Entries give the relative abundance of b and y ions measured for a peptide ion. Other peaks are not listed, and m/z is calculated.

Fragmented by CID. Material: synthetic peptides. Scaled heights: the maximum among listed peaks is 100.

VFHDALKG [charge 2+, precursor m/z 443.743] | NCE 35
204.134 8 y2
247.144 11 b2
285.637 1 b5++
317.218 2 y3
320.674 100 y6++
384.203 14 b3
388.255 10 y4
394.208 38 y7++
406.227 19 b7++
499.230 7 b4
503.282 21 y5
570.267 7 b5
640.341 61 y6
683.351 43 b6
787.410 5 y7

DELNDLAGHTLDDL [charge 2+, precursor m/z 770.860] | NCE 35
245.077 5 b2
247.129 4 y2
358.161 7 b3
362.156 6 y3
472.204 4 b4
475.240 3 y4
483.220 3 b9++
533.744 2 b10++
535.262 1 y10++
576.288 12 y5
587.231 8 b5
590.286 9 b11++
592.283 2 y11++
647.799 14 b12++
648.825 24 y12++
700.315 17 b6
705.313 100 b13++
713.346 22 y6
828.373 3 b8
841.405 31 y8
954.489 11 y9
965.432 8 b9
1066.480 6 b10
1069.516 9 y10
1179.564 30 b11
1183.559 11 y11
1294.591 18 b12
1296.643 4 y12
1409.618 2 b13

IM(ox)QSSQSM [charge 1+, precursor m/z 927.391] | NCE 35
365.149 1 y3
389.185 25 b3
476.217 21 b4
539.213 3 y5
563.249 33 b5
667.272 74 y6
691.308 100 b6
778.340 82 b7
814.307 16 y7

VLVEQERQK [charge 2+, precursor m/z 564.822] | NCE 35
213.160 25 b2
275.171 2 y2
312.228 7 b3
344.690 3 y5++
409.212 9 y6++
431.272 35 y3
441.271 9 b4
458.746 100 y7++
515.288 41 y8++
560.315 4 y4
688.374 34 y5
698.372 7 b6
817.416 51 y6
854.473 12 b7
916.485 48 y7
982.532 14 b8
1029.569 2 y8

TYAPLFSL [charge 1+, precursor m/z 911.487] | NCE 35
366.202 3 y3
546.292 9 b5
576.339 100 y5
647.376 34 y6
693.361 43 b6
780.393 19 b7